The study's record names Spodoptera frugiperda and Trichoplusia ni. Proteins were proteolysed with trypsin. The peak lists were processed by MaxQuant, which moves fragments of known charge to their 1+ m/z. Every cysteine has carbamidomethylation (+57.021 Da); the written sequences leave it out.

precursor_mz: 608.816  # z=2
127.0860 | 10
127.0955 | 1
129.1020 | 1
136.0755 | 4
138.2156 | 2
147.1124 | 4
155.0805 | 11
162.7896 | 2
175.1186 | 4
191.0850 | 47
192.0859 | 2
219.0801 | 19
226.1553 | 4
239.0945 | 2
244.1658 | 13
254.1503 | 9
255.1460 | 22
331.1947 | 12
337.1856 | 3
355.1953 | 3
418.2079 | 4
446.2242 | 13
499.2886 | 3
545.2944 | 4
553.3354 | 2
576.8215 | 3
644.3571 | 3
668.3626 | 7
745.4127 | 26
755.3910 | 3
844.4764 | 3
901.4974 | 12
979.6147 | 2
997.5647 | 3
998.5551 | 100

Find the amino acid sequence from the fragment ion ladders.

The precursor, m/z 608.816 with charge state 2+, has neutral mass 1215.617 Da.

For the y series, read from the C-terminus and start from water plus a proton (19.018):
y1 147.1124: +128.0946 = K
y2 244.1658: +97.0534 = P
y3 331.1947: +87.0289 = S
y4 446.2242: +115.0295 = a gap consistent with D
y5 545.2944: +99.0702 = V
y6 644.3571: +99.0627 = V
y7 745.4127: +101.0556 = T
y8 844.4764: +99.0637 = V
y9 901.4974: +57.0210 = G
y10 998.5551: +97.0577 = P
From the last y ion to the intact peptide (MH+): 218.07 = a gap consistent with A + M(+15.99), or M + S

What the steps support is [218.07]PGVTVV[115.0295]SPK; they leave the rest open.

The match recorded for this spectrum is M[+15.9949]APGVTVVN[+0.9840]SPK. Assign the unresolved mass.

218.07: M[+15.9949]A, 218.073 by calculation
115.0295: N[+0.9840], 115.027 by calculation
The peptide's calculated mass is 1215.617 Da.

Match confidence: 0.99
Fragment matches: 998.5551 is y(10), 191.0850 is a(2), 745.4127 is y(7), 219.0801 is b(2), 244.1658 is y(2), 446.2242 is y(4), 901.4974 is y(9), 331.1947 is y(3), 155.0805 is b(2)-64, 254.1503 is int(PGV), 545.2944 is y(5), 147.1124 is y(1), 226.1553 is y(2)-18, 844.4764 is y(8), 644.3571 is y(6), 355.1953 is int(PGVT), 553.3354 is int(PGVTVV), 192.0859 is a(2) M+1, 129.1020 is y(1)-18